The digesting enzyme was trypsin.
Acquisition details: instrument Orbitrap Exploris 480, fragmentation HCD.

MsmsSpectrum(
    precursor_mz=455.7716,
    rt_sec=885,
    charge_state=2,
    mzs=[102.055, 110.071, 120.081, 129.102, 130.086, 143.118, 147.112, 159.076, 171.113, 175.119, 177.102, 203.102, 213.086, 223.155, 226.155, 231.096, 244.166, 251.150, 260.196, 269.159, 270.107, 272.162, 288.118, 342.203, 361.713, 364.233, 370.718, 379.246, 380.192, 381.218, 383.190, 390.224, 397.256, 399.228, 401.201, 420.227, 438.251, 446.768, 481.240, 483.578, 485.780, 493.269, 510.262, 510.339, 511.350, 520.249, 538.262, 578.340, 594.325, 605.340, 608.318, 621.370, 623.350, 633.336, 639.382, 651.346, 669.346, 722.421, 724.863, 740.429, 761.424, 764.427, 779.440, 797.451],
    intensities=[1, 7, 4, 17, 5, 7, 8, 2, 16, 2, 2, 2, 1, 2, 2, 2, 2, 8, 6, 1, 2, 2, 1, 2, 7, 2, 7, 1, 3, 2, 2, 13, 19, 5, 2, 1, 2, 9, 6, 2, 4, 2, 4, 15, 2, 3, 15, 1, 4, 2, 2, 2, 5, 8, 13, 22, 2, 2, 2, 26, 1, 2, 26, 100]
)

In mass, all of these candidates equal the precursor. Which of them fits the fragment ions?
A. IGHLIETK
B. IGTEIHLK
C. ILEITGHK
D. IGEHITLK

B

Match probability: 99%
Identified fragments:
ion	m/z
immonium E	102.055
immonium H	110.071
y(1)-H2O	129.102
y(1)-NH3	130.086
a(2)	143.118
y(1)	147.112
internal GT	159.076
b(2)	171.113
internal TE-CO	203.102
internal TE-H2O	213.086
internal IH-CO	223.155
internal TE	231.096
a(3)	244.166
internal IH	251.150
y(2)	260.196
internal GTE-H2O	270.107
b(3)	272.162
internal GTE	288.118
y(6)-H2O^2	361.713
internal IHL	364.233
y(6)^2	370.718
y(3)-H2O	379.246
internal EIH	380.192
b(4)-H2O	383.190
y(7)-H2O^2	390.224
y(3)	397.256
y(7)^2	399.228
b(4)	401.201
parent-H2O^2	446.768
internal TEIH	481.240
y(4)	510.339
y(5)-H2O	621.370
a(6)	623.350
b(6)-H2O	633.336
y(5)	639.382
b(6)	651.346
y(6)-H2O	722.421
y(6)	740.429
b(7)	764.427
y(7)-H2O	779.440
y(7)	797.451